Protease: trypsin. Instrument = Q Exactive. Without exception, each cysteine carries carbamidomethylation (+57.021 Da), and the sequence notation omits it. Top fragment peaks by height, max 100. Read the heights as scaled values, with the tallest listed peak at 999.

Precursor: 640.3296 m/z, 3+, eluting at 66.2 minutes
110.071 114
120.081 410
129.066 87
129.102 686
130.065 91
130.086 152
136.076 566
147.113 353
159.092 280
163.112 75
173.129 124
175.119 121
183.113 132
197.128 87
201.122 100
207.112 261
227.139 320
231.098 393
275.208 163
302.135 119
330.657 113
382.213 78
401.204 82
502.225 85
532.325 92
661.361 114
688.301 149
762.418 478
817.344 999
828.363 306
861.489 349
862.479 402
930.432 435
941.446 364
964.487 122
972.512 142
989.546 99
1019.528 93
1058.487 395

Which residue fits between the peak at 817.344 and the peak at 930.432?
The match is leucine or isoleucine (L/I): gap 113.088, residue mass 113.084.

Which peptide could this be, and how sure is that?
{"TDREWELQVTEAWKK": "firm"}

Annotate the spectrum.
129.102 (y1-18), 130.086 (y1-17), 147.113 (y1), 159.092 (imm. W), 173.129 (int(VT-28)), 183.113 (int(VT-18)), 201.122 (int(VT)), 231.098 (int(TE)), 275.208 (y2), 302.135 (int(TEA)), 401.204 (int(VTEA)), 502.225 (b4), 532.325 (y4), 661.361 (y5), 688.301 (b5), 762.418 (y6), 817.344 (b6), 861.489 (y7), 930.432 (b7), 972.512 (y8-17), 989.546 (y8), 1058.487 (b8)